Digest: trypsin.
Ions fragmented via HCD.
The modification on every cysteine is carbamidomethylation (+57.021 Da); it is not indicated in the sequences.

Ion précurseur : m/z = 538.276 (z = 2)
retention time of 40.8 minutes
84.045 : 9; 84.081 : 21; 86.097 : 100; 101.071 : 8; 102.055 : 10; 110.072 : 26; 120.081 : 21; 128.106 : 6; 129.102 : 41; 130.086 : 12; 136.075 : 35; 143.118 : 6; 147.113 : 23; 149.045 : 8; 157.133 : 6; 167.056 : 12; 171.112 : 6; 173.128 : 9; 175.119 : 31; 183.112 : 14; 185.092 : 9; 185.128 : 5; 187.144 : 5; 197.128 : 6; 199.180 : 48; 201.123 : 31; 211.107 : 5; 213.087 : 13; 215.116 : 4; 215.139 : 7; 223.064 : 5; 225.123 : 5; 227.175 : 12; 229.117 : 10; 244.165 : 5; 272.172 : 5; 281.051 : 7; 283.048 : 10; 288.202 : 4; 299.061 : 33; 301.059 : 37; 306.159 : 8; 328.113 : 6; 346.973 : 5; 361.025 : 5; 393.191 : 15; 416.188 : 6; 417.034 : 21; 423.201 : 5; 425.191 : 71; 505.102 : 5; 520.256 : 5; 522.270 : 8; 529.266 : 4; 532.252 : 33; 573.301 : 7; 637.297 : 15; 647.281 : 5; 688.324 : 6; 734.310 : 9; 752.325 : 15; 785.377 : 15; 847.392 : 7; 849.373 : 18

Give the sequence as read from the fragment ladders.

The 2+ precursor ion, m/z 538.276, has neutral mass 1074.537 Da.

Beginning at water plus a proton (19.018), read the y ions from the C-terminus:
y1 175.119: +156.101 = R
y3 423.201: +248.082 = a gap that may be M(+15.99) + T (this step gives no order)
y4 522.270: +99.069 = V
y5 637.297: +115.027 = D
y6 752.325: +115.028 = D
y7 849.373: +97.048 = P
Last y -> MH+ (whole peptide): 226.17 = possibly L/I + L/I

Partial sequence: {226.17}PDDV{248.082}R.

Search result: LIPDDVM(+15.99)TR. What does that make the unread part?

The gap of 226.17 is LI, calculated 226.168.
The gap of 248.082 is M(+15.99)T, calculated 248.083.
The whole peptide comes to 1074.538 Da, against 1074.537 measured.

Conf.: confident, 99%
Peaks accounted for:
175.12 → y1
423.20 → y3
522.27 → y4
637.30 → y5
752.33 → y6
849.37 → y7
425.19 → y7++
227.18 → b2
573.30 → y5-CH4SO
688.32 → y6-CH4SO
734.31 → y6-H2O
785.38 → y7-CH4SO
393.19 → y7-CH4SO++
416.19 → y7-H2O++
199.18 → a2
529.27 → precursor-H2O++
328.11 → PDD internal
86.10 → L/I immonium